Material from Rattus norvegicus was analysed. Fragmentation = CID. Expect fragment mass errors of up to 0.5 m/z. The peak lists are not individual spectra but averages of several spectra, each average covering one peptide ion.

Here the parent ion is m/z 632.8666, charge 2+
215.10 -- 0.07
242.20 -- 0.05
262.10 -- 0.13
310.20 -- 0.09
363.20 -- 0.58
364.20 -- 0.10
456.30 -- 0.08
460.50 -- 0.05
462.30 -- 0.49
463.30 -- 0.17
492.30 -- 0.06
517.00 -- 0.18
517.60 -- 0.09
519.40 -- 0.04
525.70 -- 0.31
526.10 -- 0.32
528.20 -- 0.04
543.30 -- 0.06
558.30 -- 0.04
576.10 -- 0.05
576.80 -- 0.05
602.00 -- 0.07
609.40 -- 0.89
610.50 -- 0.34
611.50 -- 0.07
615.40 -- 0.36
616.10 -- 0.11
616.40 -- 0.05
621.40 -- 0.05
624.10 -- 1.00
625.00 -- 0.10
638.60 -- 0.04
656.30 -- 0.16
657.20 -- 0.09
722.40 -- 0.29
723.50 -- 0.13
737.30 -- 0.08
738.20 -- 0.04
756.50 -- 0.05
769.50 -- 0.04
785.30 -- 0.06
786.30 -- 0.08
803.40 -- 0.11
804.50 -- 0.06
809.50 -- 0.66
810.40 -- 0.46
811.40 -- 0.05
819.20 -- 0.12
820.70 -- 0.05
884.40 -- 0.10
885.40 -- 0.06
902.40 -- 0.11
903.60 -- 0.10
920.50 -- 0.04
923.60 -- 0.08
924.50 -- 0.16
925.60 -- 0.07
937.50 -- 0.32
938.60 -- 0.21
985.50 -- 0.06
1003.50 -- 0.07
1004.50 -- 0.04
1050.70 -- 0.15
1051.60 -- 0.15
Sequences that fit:
1. LTLQSLFVTSR | very high, 99%
Theoretical neutral mass: 1263.7187 Da; Share of listed intensity explained: 69%; Bonds covered: 8 of 10; Organism: Rattus norvegicus
Ion assignments: b2 215.10 | y2 262.10 | b3-H2O 310.20 | y3 363.20 | y3 isotope 364.20 | b4 456.30 | y4 462.30 | y4 isotope 463.30 | y9-H2O 2+ 517.00 | y9 2+ 526.10 | b5 543.30 | y5 609.40 | y5 isotope 610.50 | precursor-H2O 2+ 624.10 | b6 656.30 | y6 722.40 | y6 isotope 723.50 | b7-H2O 785.30 | b7-NH3 786.30 | b7 803.40 | b7 isotope 804.50 | y7 809.50 | b8-H2O 884.40 | b8 902.40 | y8-NH3 920.50 | y8 937.50 | y8 isotope 938.60 | b9-H2O 985.50 | b9 1003.50 | b9 isotope 1004.50 | y9 1050.70